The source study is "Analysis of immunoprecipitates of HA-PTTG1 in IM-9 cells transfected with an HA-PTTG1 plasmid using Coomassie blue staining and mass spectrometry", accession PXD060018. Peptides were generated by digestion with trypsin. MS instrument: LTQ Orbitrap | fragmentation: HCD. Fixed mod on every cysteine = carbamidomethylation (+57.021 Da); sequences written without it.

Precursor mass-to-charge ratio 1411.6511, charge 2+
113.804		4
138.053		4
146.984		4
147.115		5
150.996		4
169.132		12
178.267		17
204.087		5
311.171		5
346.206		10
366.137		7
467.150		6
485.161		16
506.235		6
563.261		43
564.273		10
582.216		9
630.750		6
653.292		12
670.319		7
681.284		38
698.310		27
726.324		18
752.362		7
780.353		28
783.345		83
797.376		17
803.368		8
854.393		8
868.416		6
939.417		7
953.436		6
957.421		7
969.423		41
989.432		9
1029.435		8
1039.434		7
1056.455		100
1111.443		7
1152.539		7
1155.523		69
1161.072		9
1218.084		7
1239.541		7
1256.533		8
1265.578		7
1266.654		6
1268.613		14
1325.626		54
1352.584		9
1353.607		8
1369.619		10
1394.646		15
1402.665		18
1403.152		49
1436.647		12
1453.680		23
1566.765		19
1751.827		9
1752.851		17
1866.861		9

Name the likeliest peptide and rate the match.
QGDSGGPVVCNGQLQGIVSWGYGCAQK [0.99]

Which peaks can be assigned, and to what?
y1 at 147.12, int(GGPV) at 311.17, y3 at 346.21, b6-NH3 at 485.16, y4 at 506.24, y5 at 563.26, b7-NH3 at 582.22, a8 at 670.32, b8-NH3 at 681.28, b8 at 698.31, y6 at 726.32, b9-NH3 at 780.35, y7 at 783.35, b9 at 797.38, b10-H2O at 939.42, b10 at 957.42, y8 at 969.42, y9-NH3 at 1039.43, y9 at 1056.46, b12-NH3 at 1111.44, y21-NH3^2+ at 1152.54, y10 at 1155.52, y21^2+ at 1161.07, y23^2+ at 1218.08, b13 at 1256.53, y11 at 1268.61, y12 at 1325.63, b14-NH3 at 1352.58, b14 at 1369.62, parent-H2O^2+ at 1402.67, parent-NH3^2+ at 1403.15, y13-NH3 at 1436.65, y13 at 1453.68, y14 at 1566.77, y16 at 1751.83

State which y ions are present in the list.
y1, y3, y4, y5, y6, y7, y8, y9, y10, y11, y12, y13, y14, y16, y21 and y23.